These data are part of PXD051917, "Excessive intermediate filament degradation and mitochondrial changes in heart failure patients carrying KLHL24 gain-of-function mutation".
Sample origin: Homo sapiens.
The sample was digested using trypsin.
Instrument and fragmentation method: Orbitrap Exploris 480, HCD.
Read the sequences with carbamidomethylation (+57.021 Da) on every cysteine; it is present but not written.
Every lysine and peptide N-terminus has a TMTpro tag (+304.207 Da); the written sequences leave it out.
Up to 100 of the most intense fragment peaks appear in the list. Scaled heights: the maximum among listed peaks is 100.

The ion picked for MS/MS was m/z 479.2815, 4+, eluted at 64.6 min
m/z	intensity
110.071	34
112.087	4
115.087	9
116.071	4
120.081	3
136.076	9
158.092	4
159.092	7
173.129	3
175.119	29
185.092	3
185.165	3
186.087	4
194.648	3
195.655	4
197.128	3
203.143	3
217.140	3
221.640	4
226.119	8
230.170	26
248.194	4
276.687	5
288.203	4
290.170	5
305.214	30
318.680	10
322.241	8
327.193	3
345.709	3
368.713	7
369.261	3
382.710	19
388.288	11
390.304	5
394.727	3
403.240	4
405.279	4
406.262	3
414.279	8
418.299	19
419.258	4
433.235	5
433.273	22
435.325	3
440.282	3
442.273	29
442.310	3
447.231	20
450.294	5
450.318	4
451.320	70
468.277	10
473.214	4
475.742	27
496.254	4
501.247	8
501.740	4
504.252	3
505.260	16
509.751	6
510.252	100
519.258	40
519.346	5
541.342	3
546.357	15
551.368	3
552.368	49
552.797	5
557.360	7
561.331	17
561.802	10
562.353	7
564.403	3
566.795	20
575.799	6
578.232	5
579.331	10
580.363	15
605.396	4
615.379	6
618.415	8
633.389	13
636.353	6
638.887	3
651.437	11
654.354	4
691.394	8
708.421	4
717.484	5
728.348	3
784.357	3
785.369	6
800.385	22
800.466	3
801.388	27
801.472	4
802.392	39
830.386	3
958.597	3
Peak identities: immonium H at 110.07, internal-GQ-CO at 158.09, internal-GQ at 186.09, b1++ at 221.64, y2++ at 276.69, b2++ at 290.17, cleaved tag at 305.21, b3++ at 318.68, b4++ at 382.71, a1+ at 414.28, b1+ at 442.27, b5++ at 447.23, y1+ at 451.32, b6++ at 475.74, b7-H2O++ at 510.25, b7++ at 519.26, y2+ at 552.37, b8-H2O++ at 566.80, b8++ at 575.80, b2+ at 579.33, b3+ at 636.35, y3+ at 651.44
Leading candidate: HHGQEGSILVTK (near certain)
Mods: only the fixed ones; Precursor error: -0.6 ppm; Intensity explained: 47%; Protein match: Mannose-1-phosphate guanylyltransferase catalytic subunit beta (GMPPB, Q9Y5P6); Location: 126-137; Taxon: Homo sapiens; Observed mass: 1913.097 Da